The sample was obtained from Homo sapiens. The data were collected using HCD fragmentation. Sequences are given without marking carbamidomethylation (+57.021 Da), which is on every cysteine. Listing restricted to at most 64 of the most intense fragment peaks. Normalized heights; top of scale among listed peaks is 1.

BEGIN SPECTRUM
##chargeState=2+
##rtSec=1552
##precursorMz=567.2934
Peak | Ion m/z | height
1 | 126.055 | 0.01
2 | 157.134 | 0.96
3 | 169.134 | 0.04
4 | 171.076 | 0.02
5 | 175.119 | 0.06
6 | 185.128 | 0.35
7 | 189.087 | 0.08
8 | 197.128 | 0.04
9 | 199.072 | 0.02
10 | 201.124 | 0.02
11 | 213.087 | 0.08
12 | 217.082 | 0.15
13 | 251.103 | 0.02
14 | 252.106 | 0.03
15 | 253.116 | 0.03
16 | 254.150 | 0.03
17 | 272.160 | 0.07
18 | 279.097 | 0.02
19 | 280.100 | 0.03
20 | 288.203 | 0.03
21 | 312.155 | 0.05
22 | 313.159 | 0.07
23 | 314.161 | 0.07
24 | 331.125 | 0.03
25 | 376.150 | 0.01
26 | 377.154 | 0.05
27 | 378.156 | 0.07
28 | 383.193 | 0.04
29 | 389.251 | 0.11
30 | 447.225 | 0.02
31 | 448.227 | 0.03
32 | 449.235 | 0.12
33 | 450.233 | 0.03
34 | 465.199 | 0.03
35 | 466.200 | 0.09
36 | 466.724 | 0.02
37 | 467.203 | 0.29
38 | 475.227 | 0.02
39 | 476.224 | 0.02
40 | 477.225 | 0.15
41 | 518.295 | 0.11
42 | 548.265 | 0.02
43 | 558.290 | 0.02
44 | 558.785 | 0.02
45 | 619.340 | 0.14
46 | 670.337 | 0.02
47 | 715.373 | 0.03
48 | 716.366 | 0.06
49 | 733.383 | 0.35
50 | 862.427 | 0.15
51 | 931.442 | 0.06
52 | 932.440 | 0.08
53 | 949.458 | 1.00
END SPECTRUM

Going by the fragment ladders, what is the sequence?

The 2+ precursor at m/z 567.2934 corresponds to a neutral mass of 1132.572 Da.

Reading the y ions from the C-terminus, with water plus a proton (19.018) as the start:
y1 175.119: +156.101 = R
y2 288.203: +113.084 = L/I
y3 389.251: +101.048 = T
y4 518.295: +129.044 = E
y5 619.340: +101.045 = T
y6 733.383: +114.043 = N
y7 862.427: +129.044 = E
y8 949.458: +87.031 = S
Difference between MH+ and the last y ion: 184.12 = a gap (could be A + L/I, in either order)

b fragments, read from the N-terminus, starting with one proton (1.007):
b2 185.128: +184.121 = a gap (could be A + L/I, in either order)
b3 272.160: +87.032 = S

Together the steps give {184.121}SENTETLR, with each open stretch written as its mass. Leu and Ile weigh the same, so both are written L.

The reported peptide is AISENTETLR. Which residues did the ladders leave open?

The gap of 184.121 is AI, calculated 184.121.
The peptide's calculated mass is 1132.572 Da.

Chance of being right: 99%
Peak labels: y1 = 175.119, y2 = 288.203, y3 = 389.251, y4 = 518.295, y5 = 619.340, y6 = 733.383, y7 = 862.427, y8 = 949.458, b2 = 185.128, b3 = 272.160, y6-H2O = 715.373, y8-H2O = 931.442, y8-NH3 = 932.440, y8-NH3^2 = 466.724, b3-H2O = 254.150, b4-H2O = 383.193, a2 = 157.134, precursor-H2O^2 = 558.290, precursor-NH3^2 = 558.785, SE-CO internal = 189.087, SE-H2O internal = 199.072, IS internal = 201.124, SE internal = 217.082, SEN internal = 331.125